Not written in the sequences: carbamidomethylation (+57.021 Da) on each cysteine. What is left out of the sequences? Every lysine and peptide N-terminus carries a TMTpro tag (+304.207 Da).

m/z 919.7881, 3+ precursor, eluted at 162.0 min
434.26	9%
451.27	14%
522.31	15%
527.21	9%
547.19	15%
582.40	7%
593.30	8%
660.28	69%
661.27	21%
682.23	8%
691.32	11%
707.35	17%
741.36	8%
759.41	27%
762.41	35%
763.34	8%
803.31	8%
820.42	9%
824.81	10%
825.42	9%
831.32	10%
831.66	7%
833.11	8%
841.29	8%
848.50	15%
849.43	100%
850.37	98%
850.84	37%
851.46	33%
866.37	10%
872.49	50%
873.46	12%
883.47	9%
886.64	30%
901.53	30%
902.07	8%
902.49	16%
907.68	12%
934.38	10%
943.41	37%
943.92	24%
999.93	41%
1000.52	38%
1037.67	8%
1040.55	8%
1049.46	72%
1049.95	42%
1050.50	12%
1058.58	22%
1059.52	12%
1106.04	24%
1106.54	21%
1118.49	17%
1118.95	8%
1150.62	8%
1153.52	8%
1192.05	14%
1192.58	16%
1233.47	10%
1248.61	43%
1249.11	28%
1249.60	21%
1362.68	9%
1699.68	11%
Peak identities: 547.19 (y_5) | 660.28 (y_6) | 759.41 (y_7) | 872.49 (y_8) | 1058.58 (y_9) | 434.26 (b_1) | 691.32 (b_4) | 762.41 (b_5) | 849.43 (b_6) | 1118.49 (b_9) | 1233.47 (b_10) | 1699.68 (b_14) | 850.84 (b_14^2) | 943.41 (b_15^2) | 999.93 (b_16^2) | 1049.46 (b_17^2) | 1106.04 (b_18^2) | 1192.58 (b_20^2) | 1248.61 (b_21^2) | 741.36 (y_7-H2O) | 1040.55 (y_9-H2O or b_17-H2O^2) | 661.27 (y_6 13C) | 763.34 (b_5 13C) | 873.46 (y_8 13C) | 1059.52 (y_9 13C)
Putative peptide: EAGEASPGDDPQQLWLVLDGIQD
Match probability: 0.99
Modified residues: only the fixed ones
Elemental formula: C114[13C]7H186N28[15N]2O43
Calculated mass: 2756.3466 Da
Intensity explained: 52%
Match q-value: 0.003
Protein: rRNA methyltransferase 1, mitochondrial (MRM1, Q6IN84)
Peptide ends: one end was not made by the enzyme
Order taken from the database: A2-E4, P7-D9, P11-L14, D19-G20, Q22-D23

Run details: In terms of species, the sample is from Homo sapiens. Experimental condition: strain: Ramos; material: cells; extract: streptavidin enrichment of probe-labelled proteins (protein-directed ABPP); method: TMT multiplex, MS3, Orbitrap; multiplexed conditions: DMSO or competitors FWG-1A, FWG-1B, FWG-2A, FWG-2B (50 µM, 3 h) followed by alkyne probes FWG-3A, FWG-3B, FWG-4A, FWG-4B (10 µM, 1 h); fraction: 05. enzyme=trypsin. Dissociation method: CID. Expect fragment mass errors of up to 0.5 m/z.